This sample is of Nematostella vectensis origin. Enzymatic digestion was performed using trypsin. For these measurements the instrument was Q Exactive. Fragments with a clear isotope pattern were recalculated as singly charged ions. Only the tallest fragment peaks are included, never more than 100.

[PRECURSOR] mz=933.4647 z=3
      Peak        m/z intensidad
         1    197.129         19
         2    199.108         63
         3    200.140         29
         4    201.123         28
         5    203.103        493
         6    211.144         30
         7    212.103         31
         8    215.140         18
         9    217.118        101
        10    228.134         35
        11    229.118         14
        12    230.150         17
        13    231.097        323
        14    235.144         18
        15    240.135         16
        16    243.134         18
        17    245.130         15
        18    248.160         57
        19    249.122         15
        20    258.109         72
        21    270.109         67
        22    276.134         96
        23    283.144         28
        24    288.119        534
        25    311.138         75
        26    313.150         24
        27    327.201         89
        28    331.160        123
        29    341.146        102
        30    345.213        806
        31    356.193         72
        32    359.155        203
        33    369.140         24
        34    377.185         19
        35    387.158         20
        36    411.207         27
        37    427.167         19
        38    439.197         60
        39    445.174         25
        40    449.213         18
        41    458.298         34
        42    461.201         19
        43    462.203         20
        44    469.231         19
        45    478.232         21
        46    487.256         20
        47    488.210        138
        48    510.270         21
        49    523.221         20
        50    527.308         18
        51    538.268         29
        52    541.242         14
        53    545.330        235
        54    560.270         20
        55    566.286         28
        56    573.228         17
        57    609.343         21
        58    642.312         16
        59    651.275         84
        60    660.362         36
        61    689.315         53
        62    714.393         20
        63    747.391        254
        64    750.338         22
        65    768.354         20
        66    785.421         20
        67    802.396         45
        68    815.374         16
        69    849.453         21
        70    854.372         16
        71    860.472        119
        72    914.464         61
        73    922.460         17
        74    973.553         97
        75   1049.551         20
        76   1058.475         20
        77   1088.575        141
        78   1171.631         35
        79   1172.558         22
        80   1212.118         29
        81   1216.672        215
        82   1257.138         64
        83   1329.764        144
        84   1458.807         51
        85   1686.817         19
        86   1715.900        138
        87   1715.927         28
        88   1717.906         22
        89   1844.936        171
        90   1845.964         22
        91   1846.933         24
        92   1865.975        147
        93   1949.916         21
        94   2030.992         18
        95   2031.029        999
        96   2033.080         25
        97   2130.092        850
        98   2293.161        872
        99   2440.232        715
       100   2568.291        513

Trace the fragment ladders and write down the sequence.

The precursor ion (m/z 933.4647, charge 3+) has a neutral mass of 2797.372 Da.

y ions: C-terminus first, starting mass water plus a proton (19.018):
y2 248.160: +229.142 = maybe K + T; order not shown
y3 345.213: +97.053 = P
y4 458.298: +113.085 = L/I
y5 545.330: +87.032 = S
y6 660.362: +115.032 = D
y7 747.391: +87.029 = S
y8 860.472: +113.081 = L/I
y9 973.553: +113.081 = L/I
y10 1088.575: +115.022 = D
y11 1216.672: +128.097 = K
y12 1329.764: +113.092 = L/I
y13 1458.807: +129.043 = E
y15 1715.900: +257.093 = maybe C(+57.02) + P, or E + Q; order not shown
y16 1844.936: +129.036 = E
y17 2031.029: +186.093 = W
y18 2130.092: +99.063 = V
y19 2293.161: +163.069 = Y
y20 2440.232: +147.071 = F
y? 2568.291: +128.059 = maybe Q, or A + G; order not shown
From the last y ion up to MH+: 230.09 = maybe E + T; order not shown

b-ion series, N-terminus onward, starting at 1.007 (a proton):
b2 231.097: +230.090 = maybe E + T, or M + V; order not shown
b3 288.119: +57.022 = G
b4 359.155: +71.036 = A
b? 768.354: +409.199 = a gap that this step does not resolve

Combined: [gap 230.090]GAFYVWE[gap 257.093]ELKDLLSDSLP[gap 229.142]. These steps give only the mass of each gap. Each L may be isoleucine.

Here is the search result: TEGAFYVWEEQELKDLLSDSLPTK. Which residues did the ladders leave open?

- TE: calculated 230.090, observed 230.090
- EQ: calculated 257.101, observed 257.093
- TK: calculated 229.143, observed 229.142
Whole peptide: calculated 2797.370 Da, measured 2797.372.

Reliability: high, 99%
Ion assignments:
  199.108 internal PT
  201.123 internal LS
  203.103 a2
  211.144 internal LP
  215.140 internal EL-CO
  229.118 internal DL
  230.150 y2-H2O
  231.097 b2
  243.134 internal EL
  248.160 y2
  258.109 internal EQ
  270.109 b3-H2O
  276.134 internal GAF
  283.144 internal FY-CO
  288.119 b3
  311.138 internal FY
  327.201 y3-H2O
  331.160 a4
  341.146 b4-H2O
  345.213 y3
  359.155 b4
  439.197 internal GAFY
  445.174 internal WEE
  458.298 y4
  488.210 b5-H2O
  545.330 y5
  573.228 internal WEEQ
  651.275 b6-H2O
  660.362 y6
  747.391 y7
  750.338 b7-H2O
  768.354 b7
  785.421 y14-NH3++
  849.453 y15-H2O++
  860.472 y8
  914.464 y16-NH3++
  973.553 y9
  1088.575 y10
  1212.118 y20-NH3++
  1216.672 y11
  1329.764 y12
  1458.807 y13
  1715.900 y15
  1844.936 y16
  2031.029 y17
  2130.092 y18
  2293.161 y19
  2440.232 y20
  2568.291 y22